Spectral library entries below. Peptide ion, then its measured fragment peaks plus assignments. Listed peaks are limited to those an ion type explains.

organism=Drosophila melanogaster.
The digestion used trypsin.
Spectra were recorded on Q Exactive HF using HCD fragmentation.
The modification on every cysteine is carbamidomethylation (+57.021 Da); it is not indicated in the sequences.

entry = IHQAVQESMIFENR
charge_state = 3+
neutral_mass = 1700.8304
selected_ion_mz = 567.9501
[120.081, 41%] = immonium F
[175.119, 41%] = y1
[251.150, 23%] = b2
[289.161, 29%] = y2
[379.209, 19%] = b3
[418.207, 14%] = y3
[450.244, 26%] = b4
[549.318, 29%] = b5
[565.273, 100%] = y4
[661.327, 6%] = y5-NH3
[677.368, 8%] = b6
[806.412, 15%] = b7
[809.395, 24%] = y6
[875.434, 18%] = b8-H2O
[893.452, 8%] = b8
[896.430, 22%] = y7
[1006.482, 6%] = b9-H2O
[1025.477, 9%] = y8
//
Certainty: high, 99%